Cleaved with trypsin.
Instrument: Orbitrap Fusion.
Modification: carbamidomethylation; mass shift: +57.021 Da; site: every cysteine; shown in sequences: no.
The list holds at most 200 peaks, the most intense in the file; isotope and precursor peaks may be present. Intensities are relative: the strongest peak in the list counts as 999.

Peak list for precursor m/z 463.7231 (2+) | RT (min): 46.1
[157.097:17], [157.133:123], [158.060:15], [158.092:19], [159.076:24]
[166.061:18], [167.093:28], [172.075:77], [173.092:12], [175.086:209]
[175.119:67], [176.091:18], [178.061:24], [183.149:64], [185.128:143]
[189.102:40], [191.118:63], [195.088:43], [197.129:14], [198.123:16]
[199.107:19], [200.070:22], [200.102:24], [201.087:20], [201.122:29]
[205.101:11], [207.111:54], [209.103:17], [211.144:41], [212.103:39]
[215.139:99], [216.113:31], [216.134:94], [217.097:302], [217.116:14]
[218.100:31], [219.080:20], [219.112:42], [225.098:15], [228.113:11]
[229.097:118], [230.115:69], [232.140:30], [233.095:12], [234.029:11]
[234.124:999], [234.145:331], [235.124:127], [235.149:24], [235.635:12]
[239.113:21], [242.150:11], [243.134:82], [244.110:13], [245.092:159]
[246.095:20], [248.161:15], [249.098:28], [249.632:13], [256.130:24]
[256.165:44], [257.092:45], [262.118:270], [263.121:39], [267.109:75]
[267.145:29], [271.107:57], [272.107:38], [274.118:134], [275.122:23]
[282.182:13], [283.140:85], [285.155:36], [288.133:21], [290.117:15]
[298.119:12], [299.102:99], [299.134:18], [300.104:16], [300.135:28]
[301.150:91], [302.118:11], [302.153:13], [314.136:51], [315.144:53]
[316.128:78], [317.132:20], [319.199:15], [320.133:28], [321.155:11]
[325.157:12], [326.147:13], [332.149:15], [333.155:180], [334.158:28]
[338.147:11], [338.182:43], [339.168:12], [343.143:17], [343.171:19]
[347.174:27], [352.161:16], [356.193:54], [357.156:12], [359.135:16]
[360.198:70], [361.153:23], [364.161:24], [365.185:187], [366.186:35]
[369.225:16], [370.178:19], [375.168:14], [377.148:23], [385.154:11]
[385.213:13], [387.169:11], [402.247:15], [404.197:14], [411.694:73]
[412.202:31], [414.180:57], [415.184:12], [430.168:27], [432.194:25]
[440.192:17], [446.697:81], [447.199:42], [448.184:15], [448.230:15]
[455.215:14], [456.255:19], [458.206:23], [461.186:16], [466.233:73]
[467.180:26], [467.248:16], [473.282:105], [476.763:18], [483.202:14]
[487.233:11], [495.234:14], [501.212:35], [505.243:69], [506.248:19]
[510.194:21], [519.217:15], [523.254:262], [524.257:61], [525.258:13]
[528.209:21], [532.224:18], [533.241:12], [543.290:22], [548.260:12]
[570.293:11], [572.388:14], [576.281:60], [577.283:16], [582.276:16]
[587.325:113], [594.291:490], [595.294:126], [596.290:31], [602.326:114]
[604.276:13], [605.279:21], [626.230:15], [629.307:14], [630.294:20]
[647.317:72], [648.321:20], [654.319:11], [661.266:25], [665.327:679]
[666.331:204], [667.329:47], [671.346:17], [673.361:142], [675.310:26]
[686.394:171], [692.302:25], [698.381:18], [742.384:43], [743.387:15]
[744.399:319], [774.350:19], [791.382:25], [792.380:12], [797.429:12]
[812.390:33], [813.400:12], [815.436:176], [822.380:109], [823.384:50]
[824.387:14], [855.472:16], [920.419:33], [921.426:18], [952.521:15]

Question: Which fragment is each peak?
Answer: 234.124 a2; 665.327 y7; 594.291 y6; 234.145 y2; 262.118 b2; 523.254 y5; 666.331 y7 M+1; 365.185 y3; 333.155 b3; 245.092 b2-NH3; 235.124 a2 M+1; 595.294 y6 M+1; 216.134 y2-H2O; 301.150 int. AAGT; 316.128 b3-NH3; 466.233 y4; 647.317 y7-H2O; 505.243 y5-H2O; 230.115 int. AGT; 191.118 int. FA-CO; 524.257 y5 M+1; 576.281 y6-H2O; 315.144 b3-H2O; 667.329 y7 M+2; 219.112 int. FA; 263.121 b2 M+1; 212.103 int. AGT-H2O; 272.107 int. GTM-H2O; 366.186 y3 M+1; 812.390 y8; 334.158 b3 M+1; 347.174 y3-H2O; 200.102 int. AAG; 159.076 int. GT; 235.149 y2 M+1; 377.148 int. GTMS; 361.153 int. AGTM; 648.321 y7-H2O M+1; 246.095 b2-NH3 M+1; 219.080 int. MS; 317.132 b3-NH3 M+1; 506.248 y5-H2O M+1; 577.283 y6-H2O M+1; 290.117 int. GTM; 455.215 prec-NH3 2+; 404.197 b4; 302.153 int. AAGT M+1; 525.258 y5 M+2; 244.110 b2-H2O; 813.400 y8 M+1; 233.095 int. TM; 387.169 b4-NH3; 205.101 int. TM-CO

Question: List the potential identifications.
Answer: NFAAGTMSK [99%]
Probable second peptide in the scan: GHHEAELKPLAQSHATK/4 at m/z 464.25, with 195.088 b2; 248.161 y2; 319.199 y3; 332.149 b3; 456.255 y4; 461.186 b4; 532.224 b5; 543.290 y5; 661.266 b6; 671.346 y6; 742.384 y7; 774.350 b7; 855.472 y8; 952.521 y9